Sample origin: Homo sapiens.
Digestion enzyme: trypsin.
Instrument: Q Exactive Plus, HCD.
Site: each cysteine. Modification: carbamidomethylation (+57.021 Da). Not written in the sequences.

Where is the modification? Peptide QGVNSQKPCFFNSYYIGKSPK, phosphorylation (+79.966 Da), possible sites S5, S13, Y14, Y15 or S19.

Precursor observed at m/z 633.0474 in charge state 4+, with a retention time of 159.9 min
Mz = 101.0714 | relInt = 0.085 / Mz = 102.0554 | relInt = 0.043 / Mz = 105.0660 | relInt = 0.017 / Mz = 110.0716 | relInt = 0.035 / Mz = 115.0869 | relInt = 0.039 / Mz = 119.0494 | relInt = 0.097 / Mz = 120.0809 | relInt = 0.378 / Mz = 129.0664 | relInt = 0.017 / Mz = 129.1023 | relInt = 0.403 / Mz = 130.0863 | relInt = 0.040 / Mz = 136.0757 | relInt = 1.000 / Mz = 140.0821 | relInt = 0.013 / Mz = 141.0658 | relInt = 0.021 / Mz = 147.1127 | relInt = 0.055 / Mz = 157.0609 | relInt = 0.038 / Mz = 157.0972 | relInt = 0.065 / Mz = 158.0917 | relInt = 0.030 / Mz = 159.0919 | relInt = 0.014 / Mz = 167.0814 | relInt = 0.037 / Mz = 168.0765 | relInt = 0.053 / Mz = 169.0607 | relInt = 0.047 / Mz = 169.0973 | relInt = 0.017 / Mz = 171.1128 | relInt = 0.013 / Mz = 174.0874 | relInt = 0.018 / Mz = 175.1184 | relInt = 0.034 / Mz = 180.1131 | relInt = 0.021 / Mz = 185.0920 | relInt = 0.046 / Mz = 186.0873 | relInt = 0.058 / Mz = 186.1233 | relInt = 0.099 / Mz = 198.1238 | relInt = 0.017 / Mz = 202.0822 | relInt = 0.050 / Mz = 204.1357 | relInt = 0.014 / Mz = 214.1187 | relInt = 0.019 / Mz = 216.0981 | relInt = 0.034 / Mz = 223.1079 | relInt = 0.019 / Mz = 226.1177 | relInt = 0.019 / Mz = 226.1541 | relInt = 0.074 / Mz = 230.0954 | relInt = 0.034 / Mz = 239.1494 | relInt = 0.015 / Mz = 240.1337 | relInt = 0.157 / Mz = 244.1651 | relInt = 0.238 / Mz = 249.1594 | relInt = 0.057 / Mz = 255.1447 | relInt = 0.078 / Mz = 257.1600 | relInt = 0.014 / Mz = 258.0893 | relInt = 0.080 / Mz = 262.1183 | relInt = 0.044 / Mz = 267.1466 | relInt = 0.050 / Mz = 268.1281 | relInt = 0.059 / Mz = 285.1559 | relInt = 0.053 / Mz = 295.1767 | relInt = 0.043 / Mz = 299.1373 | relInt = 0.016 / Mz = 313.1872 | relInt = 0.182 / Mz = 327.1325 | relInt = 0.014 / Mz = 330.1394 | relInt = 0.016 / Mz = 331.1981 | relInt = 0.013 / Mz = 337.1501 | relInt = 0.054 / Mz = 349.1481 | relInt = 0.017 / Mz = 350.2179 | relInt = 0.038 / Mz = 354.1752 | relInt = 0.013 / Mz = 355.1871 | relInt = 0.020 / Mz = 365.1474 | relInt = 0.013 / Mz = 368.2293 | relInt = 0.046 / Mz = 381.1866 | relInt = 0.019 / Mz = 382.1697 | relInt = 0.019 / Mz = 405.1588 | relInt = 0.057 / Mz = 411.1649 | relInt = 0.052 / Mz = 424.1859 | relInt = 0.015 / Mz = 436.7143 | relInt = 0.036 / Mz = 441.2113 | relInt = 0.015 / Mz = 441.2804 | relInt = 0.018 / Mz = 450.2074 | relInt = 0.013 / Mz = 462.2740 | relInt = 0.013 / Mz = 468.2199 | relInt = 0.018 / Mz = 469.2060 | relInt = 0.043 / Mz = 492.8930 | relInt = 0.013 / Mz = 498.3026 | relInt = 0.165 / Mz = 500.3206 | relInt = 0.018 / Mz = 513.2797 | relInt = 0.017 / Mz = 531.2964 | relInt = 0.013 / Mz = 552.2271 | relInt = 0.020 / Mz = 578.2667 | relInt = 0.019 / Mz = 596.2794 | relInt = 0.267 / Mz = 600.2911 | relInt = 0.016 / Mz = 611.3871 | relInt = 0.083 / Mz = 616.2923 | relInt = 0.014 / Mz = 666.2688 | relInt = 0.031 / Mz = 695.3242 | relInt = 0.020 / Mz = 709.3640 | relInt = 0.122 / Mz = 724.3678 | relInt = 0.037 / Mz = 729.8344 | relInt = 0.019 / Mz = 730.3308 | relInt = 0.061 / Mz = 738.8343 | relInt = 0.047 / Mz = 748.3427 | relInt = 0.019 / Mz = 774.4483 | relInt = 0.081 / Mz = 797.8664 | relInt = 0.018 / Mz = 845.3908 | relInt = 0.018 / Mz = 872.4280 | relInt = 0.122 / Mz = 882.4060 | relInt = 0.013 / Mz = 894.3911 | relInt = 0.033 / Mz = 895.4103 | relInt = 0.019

The modification lies on S19, hence QGVNSQKPCFFNSYYIGKS[+79.9663]PK. On the basis of y6++ at 355.1871, y3 at 411.1649 and y6 at 709.3640, the site that fits is S19, not Y15. Checked against y3 at 411.1649, y6 at 709.3640 and y7 at 872.4280: S19 fits, no fit for Y14. A modification at S19 accounts for y3 at 411.1649, y6 at 709.3640 and y7 at 872.4280, whereas one at S13 does not.

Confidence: 0.99
Interpreted peaks:
- a1, 101.0714
- imm. F, 120.0809
- y1-H2O, 129.1023
- y1-NH3, 130.0863
- imm. Y, 136.0757
- y1, 147.1127
- y3-H3PO4++, 157.0972
- a2, 158.0917
- b2-H2O, 168.0765
- b2-NH3, 169.0607
- IG internal, 171.1128
- NS-CO internal, 174.0874
- b2, 186.0873
- GK internal, 186.1233
- NS internal, 202.0822
- VN internal, 214.1187
- SQ internal, 216.0981
- y2-H2O, 226.1541
- PC-CO internal, 230.0954
- y2, 244.1651
- a3, 257.1600
- PC internal, 258.0893
- FN internal, 262.1183
- b3-H2O, 267.1466
- b3-NH3, 268.1281
- b3, 285.1559
- YY-CO internal, 299.1373
- y3-H3PO4, 313.1872
- YY internal, 327.1325
- NSQ internal, 330.1394
- FNS internal, 349.1481
- y6++, 355.1871
- NSY internal, 365.1474
- b4-H2O, 381.1866
- b4-NH3, 382.1697
- PCF internal, 405.1588
- y3, 411.1649
- y7++, 436.7143
- y4-H3PO4, 441.2804
- YIGK internal, 462.2740
- b5-H2O, 468.2199
- b5-NH3, 469.2060
- y5-H3PO4, 498.3026
- PCFF internal, 552.2271
- y5-H2O, 578.2667
- y5, 596.2794
- y6-H3PO4, 611.3871
- PCFFN internal, 666.2688
- b12-H2O++, 695.3242
- y6, 709.3640
- b7-H2O, 724.3678
- b13-H2O++, 738.8343
- y7-H3PO4, 774.4483
- y7, 872.4280
- y14++, 894.3911